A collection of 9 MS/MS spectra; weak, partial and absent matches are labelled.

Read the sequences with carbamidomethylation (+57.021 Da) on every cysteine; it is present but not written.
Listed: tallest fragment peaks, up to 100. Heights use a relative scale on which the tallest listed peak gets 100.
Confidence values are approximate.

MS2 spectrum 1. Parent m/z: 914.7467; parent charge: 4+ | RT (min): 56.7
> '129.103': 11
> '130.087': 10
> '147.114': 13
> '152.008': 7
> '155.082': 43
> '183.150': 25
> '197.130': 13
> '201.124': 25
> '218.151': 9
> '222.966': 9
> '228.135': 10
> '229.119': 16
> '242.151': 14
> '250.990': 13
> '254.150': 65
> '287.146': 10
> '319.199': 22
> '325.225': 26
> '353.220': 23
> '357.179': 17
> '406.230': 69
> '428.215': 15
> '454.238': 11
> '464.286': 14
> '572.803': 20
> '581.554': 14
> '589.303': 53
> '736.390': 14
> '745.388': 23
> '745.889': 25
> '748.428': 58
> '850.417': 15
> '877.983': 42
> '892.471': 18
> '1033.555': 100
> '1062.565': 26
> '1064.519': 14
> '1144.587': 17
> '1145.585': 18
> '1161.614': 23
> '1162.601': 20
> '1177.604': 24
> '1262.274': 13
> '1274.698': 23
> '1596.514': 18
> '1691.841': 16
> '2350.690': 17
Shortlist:
#1 IGGQGSGHVVAVDLQAMAPLPGVVQIQGDITQLSTAK [very likely, 90%]
PTMs: none | Chemical formula: C159H267N45O51S | Share of listed intensity explained: 81%
Identified fragments: 147.11: y1, 218.15: y2, 319.20: y3, 406.23: y4, 748.43: y7, 1033.56: y10, 1161.61: y11, 1274.70: y12, 877.98: y17 2+, 1162.60: y35 3+, 228.14: b3, 892.47: b10, 1062.57: b12, 1177.60: b13, 589.30: b13 2+, 745.39: b16 2+, 1691.84: b18, 129.10: y1-H2O, 130.09: y1-NH3, 201.12: y2-NH3, 1144.59: y11-NH3, 572.80: y11-NH3 2+, 736.39: b16-H2O 2+, 155.08: internal PG, 229.12: internal DL, 242.15: internal LQ, 254.15: internal PGV, 353.22: internal PGVV, 357.18: internal DLQ, 428.22: internal DLQA, 464.29: internal PLPGV, 745.89: b16 2+ 13C, 1145.59: y11-NH3 13C

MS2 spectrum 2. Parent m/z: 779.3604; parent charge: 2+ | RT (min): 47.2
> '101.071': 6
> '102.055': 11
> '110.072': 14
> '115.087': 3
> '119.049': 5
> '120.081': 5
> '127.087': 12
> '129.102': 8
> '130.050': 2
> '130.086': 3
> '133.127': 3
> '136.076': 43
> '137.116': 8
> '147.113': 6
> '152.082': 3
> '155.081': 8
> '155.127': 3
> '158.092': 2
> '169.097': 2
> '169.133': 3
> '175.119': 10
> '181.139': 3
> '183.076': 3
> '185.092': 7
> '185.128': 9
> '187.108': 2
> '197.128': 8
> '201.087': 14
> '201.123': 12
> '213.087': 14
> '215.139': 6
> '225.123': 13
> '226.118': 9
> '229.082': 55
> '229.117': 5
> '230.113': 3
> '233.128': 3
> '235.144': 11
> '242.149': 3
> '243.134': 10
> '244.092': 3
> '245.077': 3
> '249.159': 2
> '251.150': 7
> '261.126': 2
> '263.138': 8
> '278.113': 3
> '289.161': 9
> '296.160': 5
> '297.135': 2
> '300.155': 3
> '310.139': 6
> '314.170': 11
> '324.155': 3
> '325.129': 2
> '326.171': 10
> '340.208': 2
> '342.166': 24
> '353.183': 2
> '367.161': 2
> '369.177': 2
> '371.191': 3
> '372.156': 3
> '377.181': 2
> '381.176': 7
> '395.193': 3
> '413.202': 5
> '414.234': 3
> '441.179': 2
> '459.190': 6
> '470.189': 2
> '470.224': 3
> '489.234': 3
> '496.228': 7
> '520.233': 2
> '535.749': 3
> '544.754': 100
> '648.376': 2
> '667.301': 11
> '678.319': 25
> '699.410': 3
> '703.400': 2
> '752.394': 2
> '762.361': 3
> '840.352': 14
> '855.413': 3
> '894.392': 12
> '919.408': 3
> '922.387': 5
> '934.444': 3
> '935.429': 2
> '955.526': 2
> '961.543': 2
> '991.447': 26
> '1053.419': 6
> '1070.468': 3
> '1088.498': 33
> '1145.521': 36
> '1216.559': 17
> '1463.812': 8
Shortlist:
#1 [+42.0106]-GEIAGPPDTPYEGGR [near certain, 99%]
PTMs: acetylation on the N-terminus | Chemical formula: C67H100N18O25 | Share of listed intensity explained: 66%
Identified fragments: 175.12: y1, 289.16: y3, 678.32: y6, 894.39: y8, 991.45: y9, 496.23: y9 2+, 1088.50: y10, 544.75: y10 2+, 1145.52: y11, 1216.56: y12, 229.08: b2, 342.17: b3, 413.20: b4, 470.22: b5, 158.09: y1-NH3, 535.75: y10-H2O 2+, 324.16: b3-H2O, 395.19: b4-H2O, 201.09: a2, 314.17: a3, 127.09: internal GP-CO, 155.08: internal GP, 185.09: internal PD-CO, 185.13: internal IA, 213.09: internal PD, 215.14: internal EI-CO, 225.12: internal EI-H2O, 226.12: internal AGP, 242.15: internal IAG, 243.13: internal EI, 244.09: internal EGG, 310.14: internal PPD, 367.16: internal GPPD, 371.19: internal EIAG, 102.06: E immonium, 136.08: Y immonium

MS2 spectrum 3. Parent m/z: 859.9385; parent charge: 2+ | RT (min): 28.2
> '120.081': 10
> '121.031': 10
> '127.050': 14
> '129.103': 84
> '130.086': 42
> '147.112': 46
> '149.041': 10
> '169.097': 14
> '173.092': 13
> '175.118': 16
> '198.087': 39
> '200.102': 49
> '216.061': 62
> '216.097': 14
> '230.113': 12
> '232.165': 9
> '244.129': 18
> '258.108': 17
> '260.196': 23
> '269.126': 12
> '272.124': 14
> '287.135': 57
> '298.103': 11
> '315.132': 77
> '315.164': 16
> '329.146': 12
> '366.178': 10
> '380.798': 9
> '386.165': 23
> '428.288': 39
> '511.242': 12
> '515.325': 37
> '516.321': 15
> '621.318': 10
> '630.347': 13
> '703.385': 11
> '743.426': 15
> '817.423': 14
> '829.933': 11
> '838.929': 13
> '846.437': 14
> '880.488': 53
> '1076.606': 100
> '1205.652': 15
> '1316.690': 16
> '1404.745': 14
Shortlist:
#1 [+43.0058]-N[+0.9840]GVAQEPVHLDSPAIK [near certain, 99%]
PTMs: carbamylation on the N-terminus and deamidation on N1 | Chemical formula: C74H119N21O26 | Share of listed intensity explained: 73%
Identified fragments: 147.11: y1, 260.20: y2, 428.29: y4, 515.33: y5, 630.35: y6, 743.43: y7, 880.49: y8, 1076.61: y10, 1205.65: y11, 1404.75: y13, 216.06: b2, 315.13: b3, 386.17: b4, 129.10: y1-H2O, 130.09: y1-NH3, 1316.69: y12-NH3, 298.10: b3-NH3, 287.14: a3, 169.10: internal PA, 200.10: internal AQ, 230.11: internal QE-CO, 258.11: internal QE, 329.15: internal AQE, 366.18: internal HLD

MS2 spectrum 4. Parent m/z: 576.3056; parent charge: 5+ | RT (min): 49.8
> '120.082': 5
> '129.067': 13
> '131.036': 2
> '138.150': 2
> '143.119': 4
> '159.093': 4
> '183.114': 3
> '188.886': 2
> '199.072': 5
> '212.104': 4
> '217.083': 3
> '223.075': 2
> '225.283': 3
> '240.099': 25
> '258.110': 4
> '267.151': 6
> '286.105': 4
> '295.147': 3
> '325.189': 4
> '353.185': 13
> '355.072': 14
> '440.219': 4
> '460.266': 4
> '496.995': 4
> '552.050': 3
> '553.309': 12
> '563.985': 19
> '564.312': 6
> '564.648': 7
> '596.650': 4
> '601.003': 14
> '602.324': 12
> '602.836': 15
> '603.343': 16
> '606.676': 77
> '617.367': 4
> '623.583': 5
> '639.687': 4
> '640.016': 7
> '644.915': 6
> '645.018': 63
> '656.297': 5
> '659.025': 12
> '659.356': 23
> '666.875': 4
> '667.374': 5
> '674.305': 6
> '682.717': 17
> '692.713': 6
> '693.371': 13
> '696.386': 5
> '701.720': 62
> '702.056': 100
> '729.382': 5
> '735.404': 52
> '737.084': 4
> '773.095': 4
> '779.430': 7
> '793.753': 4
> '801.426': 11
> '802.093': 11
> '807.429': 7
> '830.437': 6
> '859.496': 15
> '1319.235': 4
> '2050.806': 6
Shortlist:
#1 EQLSSETGLDMRVVQVWFQNRRAK [very likely, 90%]
PTMs: none | Chemical formula: C124H201N39O38S | Share of listed intensity explained: 63%
Identified fragments: 460.27: y7 2+, 553.31: y8 2+, 602.84: y9 2+, 666.88: y10 2+, 606.68: y14 3+, 645.02: y15 3+, 682.72: y16 3+, 701.72: y17 3+, 735.40: y18 3+, 807.43: y20 3+, 258.11: b2, 674.31: b6, 240.10: b2-H2O, 353.19: b3-H2O, 440.22: b4-H2O, 656.30: b6-H2O, 199.07: internal SE-H2O, 217.08: internal SE, 120.08: F immonium, 159.09: W immonium, 603.34: y9 2+ 13C, 667.37: y10 2+ 13C, 702.06: y17 3+ 13C

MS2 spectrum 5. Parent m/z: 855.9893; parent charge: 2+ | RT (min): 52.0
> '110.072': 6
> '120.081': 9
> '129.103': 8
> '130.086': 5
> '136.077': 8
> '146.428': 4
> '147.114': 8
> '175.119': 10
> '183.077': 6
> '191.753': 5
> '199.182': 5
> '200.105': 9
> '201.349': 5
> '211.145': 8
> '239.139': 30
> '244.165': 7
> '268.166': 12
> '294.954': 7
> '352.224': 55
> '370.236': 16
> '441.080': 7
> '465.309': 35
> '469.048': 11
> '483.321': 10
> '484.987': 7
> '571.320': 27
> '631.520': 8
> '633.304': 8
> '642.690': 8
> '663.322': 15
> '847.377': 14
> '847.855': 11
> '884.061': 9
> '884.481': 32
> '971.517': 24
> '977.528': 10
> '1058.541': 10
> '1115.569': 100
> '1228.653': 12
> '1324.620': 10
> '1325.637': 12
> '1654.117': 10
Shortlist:
#1 [+42.0106]-TIILLGSSPLEQEIR [near certain, 99%]
PTMs: acetylation on the N-terminus | Chemical formula: C76H131N19O25 | Share of listed intensity explained: 56%
Identified fragments: 175.12: y1, 884.48: y7, 971.52: y8, 1058.54: y9, 1115.57: y10, 1228.65: y11, 370.24: b3, 483.32: b4, 239.14: b2-H2O, 352.22: b3-H2O, 465.31: b4-H2O, 211.15: internal PL

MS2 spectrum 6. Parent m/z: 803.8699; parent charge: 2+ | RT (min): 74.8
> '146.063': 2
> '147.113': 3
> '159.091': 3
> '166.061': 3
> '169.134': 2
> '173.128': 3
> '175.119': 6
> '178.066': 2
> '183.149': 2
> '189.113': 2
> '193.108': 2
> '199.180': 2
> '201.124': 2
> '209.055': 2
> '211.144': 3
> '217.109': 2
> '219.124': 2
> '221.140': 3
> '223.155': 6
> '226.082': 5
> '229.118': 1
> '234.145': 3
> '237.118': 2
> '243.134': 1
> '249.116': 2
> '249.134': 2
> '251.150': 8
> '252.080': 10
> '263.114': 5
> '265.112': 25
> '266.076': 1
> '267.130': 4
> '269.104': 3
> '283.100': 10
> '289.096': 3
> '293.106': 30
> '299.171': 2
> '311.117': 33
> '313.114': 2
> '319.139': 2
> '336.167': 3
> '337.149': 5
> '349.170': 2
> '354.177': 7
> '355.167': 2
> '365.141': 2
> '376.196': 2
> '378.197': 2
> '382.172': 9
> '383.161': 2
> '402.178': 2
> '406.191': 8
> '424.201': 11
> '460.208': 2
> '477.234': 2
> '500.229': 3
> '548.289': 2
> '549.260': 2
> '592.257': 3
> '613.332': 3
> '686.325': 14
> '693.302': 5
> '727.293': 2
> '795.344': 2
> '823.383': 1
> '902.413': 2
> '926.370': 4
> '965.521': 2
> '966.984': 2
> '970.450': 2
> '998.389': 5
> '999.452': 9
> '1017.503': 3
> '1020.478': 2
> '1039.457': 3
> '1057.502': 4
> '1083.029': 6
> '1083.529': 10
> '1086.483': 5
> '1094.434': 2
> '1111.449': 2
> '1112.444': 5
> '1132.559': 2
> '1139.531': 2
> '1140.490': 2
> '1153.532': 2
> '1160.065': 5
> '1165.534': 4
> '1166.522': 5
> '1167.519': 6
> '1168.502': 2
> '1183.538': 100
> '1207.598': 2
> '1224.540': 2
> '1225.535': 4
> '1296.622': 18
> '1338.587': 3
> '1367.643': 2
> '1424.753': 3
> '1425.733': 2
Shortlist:
#1 [+42.0106]-MHLPSPTDSNFYR [near certain, 99%]
PTMs: acetylation on the N-terminus | Chemical formula: C71H103N19O22S | Share of listed intensity explained: 49%
Identified fragments: 175.12: y1, 686.33: y5, 999.45: y8, 500.23: y8 2+, 1086.48: y9, 1183.54: y10, 1296.62: y11, 311.12: b2, 424.20: b3, 1165.53: y10-H2O, 293.11: b2-H2O, 406.19: b3-H2O, 146.06: a1, 183.15: internal LP-CO, 211.14: internal LP, 223.16: internal HL-CO, 251.15: internal HL

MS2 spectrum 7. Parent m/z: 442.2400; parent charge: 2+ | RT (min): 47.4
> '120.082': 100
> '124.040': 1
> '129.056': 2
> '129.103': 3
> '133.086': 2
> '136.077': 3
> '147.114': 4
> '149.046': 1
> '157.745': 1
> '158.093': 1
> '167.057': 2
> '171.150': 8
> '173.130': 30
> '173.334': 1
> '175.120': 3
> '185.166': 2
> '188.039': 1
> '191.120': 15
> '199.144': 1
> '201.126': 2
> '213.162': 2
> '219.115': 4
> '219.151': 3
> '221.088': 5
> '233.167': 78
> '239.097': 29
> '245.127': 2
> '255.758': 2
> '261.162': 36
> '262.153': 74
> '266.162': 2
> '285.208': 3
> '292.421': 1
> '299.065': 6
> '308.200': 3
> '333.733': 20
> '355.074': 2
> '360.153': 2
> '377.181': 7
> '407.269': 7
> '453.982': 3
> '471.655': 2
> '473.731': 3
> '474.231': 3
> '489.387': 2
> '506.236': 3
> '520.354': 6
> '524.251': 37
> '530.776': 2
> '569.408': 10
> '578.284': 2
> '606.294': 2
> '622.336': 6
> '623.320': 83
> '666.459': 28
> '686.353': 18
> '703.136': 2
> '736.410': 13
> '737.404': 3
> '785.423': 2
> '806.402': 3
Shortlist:
#1 FLVFN[+0.9840]SR [near certain, 99%]
PTMs: deamidation on N5 | Chemical formula: C42H62N10O11 | Share of listed intensity explained: 63%
Identified fragments: 175.12: y1, 262.15: y2, 377.18: y3, 524.25: y4, 623.32: y5, 736.41: y6, 261.16: b2, 158.09: y1-NH3, 245.13: y2-NH3, 360.15: y3-NH3, 506.24: y4-H2O, 606.29: y5-NH3, 233.17: a2, 185.17: internal LV-CO, 213.16: internal LV, 120.08: F immonium

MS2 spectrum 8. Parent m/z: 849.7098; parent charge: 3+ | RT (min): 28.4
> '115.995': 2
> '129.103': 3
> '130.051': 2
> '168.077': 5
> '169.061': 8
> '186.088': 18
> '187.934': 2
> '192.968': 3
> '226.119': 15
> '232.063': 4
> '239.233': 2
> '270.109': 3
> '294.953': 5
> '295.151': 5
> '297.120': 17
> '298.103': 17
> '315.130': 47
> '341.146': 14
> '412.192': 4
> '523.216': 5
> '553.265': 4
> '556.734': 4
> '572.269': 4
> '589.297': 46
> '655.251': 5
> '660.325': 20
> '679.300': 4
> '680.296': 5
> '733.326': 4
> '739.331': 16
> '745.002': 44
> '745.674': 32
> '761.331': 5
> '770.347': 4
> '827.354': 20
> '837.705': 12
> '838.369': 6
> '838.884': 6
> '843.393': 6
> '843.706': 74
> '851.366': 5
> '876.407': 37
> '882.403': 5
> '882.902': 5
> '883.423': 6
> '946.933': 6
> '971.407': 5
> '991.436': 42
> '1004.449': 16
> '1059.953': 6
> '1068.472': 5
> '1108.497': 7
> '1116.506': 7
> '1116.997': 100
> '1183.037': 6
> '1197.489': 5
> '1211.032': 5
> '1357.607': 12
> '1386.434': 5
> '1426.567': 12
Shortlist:
#1 QGEPQDESGREETLN[+0.9840]SEAPGSSNK [very likely, 90%]
PTMs: deamidation on N15 | Chemical formula: C100H159N31O47 | Share of listed intensity explained: 76%
Identified fragments: 589.30: y6, 295.15: y6 2+, 660.33: y7, 876.41: y9, 991.44: y10, 838.88: y16 2+, 882.40: y17 2+, 946.93: y18 2+, 1004.45: y19 2+, 1068.47: y20 2+, 1117.00: y21 2+, 745.00: y21 3+, 186.09: b2, 315.13: b3, 129.10: y1-H2O, 572.27: y6-NH3, 1059.95: y20-NH3 2+, 168.08: b2-H2O, 169.06: b2-NH3, 297.12: b3-H2O, 298.10: b3-NH3, 523.22: b5-NH3, 1426.57: b13-NH3, 827.35: b15-H2O 2+, 971.41: b18-NH3 2+, 843.71: prec-H2O 3+, 226.12: internal PQ, 341.15: internal PQD, 882.90: y17 2+ 13C

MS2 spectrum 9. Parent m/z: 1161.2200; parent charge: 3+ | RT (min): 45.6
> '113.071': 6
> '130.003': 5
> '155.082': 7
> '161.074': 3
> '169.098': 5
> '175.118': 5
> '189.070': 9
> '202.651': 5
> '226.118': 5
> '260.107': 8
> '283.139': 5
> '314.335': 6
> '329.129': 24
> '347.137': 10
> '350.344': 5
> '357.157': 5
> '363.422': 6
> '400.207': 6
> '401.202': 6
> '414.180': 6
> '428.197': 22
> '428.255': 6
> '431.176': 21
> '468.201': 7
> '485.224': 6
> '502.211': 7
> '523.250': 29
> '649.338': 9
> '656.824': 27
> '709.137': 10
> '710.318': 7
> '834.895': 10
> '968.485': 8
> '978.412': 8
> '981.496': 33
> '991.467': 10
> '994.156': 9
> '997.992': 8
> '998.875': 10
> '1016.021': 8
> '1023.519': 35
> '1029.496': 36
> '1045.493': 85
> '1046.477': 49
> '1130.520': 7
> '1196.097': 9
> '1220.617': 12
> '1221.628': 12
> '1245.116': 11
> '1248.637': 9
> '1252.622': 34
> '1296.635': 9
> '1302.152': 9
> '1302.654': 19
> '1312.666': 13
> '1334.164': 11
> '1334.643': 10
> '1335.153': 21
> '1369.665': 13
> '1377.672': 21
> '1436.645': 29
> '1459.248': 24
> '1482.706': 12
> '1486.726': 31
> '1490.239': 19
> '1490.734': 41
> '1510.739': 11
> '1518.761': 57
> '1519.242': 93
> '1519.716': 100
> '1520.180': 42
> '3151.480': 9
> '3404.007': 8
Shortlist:
#1 GMASVGPQSYGGGMRPPPNSLAGPGLPAM[+15.9949]NMGPGVR [toss-up, 45%]
#2 GMASVGPQSYGGGMRPPPNSLAGPGLPAMNM[+15.9949]GPGVR [toss-up, 45%]
Too few site-determining ions to place the modification firmly.
Identified fragments (first sequence): 175.12: y1, 428.26: y4, 1045.49: y10, 523.25: y10 2+, 1312.67: y13, 656.82: y13 2+, 1369.67: y14, 1023.52: y21 2+, 1252.62: y26 2+, 1334.16: y27 2+, 1377.67: y28 2+, 1490.24: y30 2+, 1518.76: y31 2+, 189.07: b2, 260.11: b3, 347.14: b4, 1436.65: b15, 3151.48: b33, 981.50: y10-CH4SO, 1220.62: y26-CH4SO 2+, 1302.15: y27-CH4SO 2+, 329.13: b4-H2O, 428.20: b5-H2O, 485.22: b6-H2O, 710.32: b8-H2O, 161.07: a2, 226.12: internal AGP, 283.14: internal GPQ, 1302.65: y27-CH4SO 2+ 13C, 1490.73: y30 2+ 13C

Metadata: The sample is from Homo sapiens. For digestion, trypsin was used. The technique used to fragment the peptides was HCD.